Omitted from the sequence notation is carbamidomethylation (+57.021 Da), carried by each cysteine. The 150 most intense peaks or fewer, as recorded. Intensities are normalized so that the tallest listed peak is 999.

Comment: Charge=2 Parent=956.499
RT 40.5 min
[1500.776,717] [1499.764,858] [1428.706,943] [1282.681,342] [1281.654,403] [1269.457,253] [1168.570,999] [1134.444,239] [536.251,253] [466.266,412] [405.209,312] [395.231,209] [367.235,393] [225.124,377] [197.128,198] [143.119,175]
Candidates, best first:
1. ELGIAFIDYLQLMSGNK (prob. 90%)
Modified residues: none; Calculated monoisotopic mass: 1910.9812 Da; Matched intensity: 64%; Backbone bonds with an ion: 5 of 16; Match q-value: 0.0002; Taxon: Helicobacter pylori; Observed mass: 1910.983 Da; Stretches of unproven order: E1-I4, A5-F6, D8-L12, S14-K17
Fragment ions: {"405.209": "y4", "536.251": "y5", "1168.570": "y10", "1281.654": "y11", "1499.764": "y13", "225.124": "b2-H2O", "395.231": "b4-H2O", "466.266": "b5-H2O", "1500.776": "y13 iso1"}

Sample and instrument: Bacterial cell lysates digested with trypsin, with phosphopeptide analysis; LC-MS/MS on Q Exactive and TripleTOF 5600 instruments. Conditions of this sample: organism: Helicobacter pylori. enzyme=trypsin.